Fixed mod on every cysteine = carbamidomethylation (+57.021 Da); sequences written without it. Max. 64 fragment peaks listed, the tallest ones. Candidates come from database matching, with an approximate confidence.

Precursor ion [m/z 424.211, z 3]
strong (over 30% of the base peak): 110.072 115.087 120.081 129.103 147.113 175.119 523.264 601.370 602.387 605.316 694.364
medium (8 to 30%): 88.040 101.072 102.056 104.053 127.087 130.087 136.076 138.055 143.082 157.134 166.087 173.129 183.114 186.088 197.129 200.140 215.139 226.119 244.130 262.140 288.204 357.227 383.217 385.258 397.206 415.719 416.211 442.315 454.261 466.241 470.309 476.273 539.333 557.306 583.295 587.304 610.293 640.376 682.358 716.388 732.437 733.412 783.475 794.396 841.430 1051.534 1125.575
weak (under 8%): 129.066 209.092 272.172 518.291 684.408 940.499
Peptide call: ELAM(ox)QVAEHAR [0.65]; QRYAGFAQSDK [0.10]; something unlisted [0.25]
Different peptides fit this precursor.
Observed mass: 1269.611 Da
Annotated peaks (top candidate): 101.072 Imm-Q | 102.056 a1 | 104.053 Imm-M | 110.072 Imm-H | 175.119 y1 | 215.139 a2 | 383.217 y3 | 397.206 y7-NH3++ | 583.295 y5 | 682.358 y6

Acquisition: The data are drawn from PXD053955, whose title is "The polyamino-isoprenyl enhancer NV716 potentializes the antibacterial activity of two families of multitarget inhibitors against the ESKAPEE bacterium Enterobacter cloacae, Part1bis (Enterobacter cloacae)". The sample comes from Enterobacter cloacae. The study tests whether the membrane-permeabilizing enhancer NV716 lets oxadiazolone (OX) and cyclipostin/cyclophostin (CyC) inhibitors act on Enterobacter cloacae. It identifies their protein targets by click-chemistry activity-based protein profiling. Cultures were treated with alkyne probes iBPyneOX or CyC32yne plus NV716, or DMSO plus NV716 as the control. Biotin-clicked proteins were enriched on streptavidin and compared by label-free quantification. Experimental condition: strain: ATCC 23355; material: cell lysate; extract: streptavidin enrichment of click-labelled proteins. Digest: trypsin. Spectrometer: Q Exactive Plus. The peak lists were processed by MaxQuant, which moves fragments of known charge to their 1+ m/z.